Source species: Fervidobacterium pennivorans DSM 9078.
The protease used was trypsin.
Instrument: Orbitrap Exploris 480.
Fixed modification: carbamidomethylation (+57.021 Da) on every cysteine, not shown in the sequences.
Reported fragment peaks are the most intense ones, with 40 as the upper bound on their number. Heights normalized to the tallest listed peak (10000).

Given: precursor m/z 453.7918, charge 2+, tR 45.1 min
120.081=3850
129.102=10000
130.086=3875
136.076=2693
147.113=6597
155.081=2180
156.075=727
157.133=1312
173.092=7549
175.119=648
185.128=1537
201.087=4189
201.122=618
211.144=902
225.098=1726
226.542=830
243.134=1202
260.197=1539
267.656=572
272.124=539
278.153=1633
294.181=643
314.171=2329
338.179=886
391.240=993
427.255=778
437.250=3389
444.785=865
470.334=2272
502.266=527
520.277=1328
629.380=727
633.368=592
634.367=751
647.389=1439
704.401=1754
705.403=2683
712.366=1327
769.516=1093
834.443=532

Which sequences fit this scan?
HSIVPLLK (confident, 99%)

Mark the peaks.
129.102 is y_1-H2O+, 130.086 is y_1-NH3+, 147.113 is y_1+, 225.098 is b_2+, 260.197 is y_2+, 267.656 is b_5++, 338.179 is b_3+, 437.250 is b_4+, 444.785 is parent-H2O++, 470.334 is y_4+, 629.380 is b_6-H2O+, 647.389 is b_6+, 769.516 is y_7+
Looks chimeric with: AEAIELMK (2+), giving 201.087 is b_2+, 272.124 is b_3+, 278.153 is y_2+, 391.240 is y_3+, 520.277 is y_4+, 704.401 is y_6+